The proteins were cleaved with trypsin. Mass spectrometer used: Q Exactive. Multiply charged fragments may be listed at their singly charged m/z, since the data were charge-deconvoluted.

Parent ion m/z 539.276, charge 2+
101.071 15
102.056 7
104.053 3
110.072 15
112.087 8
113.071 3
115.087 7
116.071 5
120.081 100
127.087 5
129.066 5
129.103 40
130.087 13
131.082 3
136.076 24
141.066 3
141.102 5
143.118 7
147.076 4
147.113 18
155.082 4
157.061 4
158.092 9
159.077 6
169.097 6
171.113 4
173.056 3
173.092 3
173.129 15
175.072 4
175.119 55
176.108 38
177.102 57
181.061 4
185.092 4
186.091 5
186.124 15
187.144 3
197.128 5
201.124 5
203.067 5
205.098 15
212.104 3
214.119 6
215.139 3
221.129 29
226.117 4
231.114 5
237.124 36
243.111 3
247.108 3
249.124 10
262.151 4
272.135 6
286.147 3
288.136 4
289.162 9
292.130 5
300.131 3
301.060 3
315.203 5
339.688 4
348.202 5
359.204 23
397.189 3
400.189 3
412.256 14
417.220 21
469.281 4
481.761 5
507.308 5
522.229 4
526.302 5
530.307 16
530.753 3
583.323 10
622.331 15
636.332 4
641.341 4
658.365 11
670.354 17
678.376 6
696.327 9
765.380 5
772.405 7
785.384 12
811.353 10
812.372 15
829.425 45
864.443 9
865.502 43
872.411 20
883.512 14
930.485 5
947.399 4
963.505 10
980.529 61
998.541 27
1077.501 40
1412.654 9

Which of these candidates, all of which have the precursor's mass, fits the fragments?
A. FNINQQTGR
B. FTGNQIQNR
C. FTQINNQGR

B, namely FTGNQIQNR. In terms of matched b and y ions, the counts are 2 for A, 9 for B and 4 for C.

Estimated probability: 99%
Matched peaks: imm Q = 101.071, imm R-NH3 = 112.087, imm F = 120.081, y1-NH3 = 158.092, y1 = 175.119, a2 = 221.129, b2-H2O = 231.114, b2 = 249.124, y2-NH3 = 272.135, b3-H2O = 288.136, y2 = 289.162, int GNQ = 300.131, y3-NH3 = 400.189, y3 = 417.220, y4 = 530.307, y5-NH3 = 641.341, y5 = 658.365, y6 = 772.405, y7 = 829.425, y8 = 930.485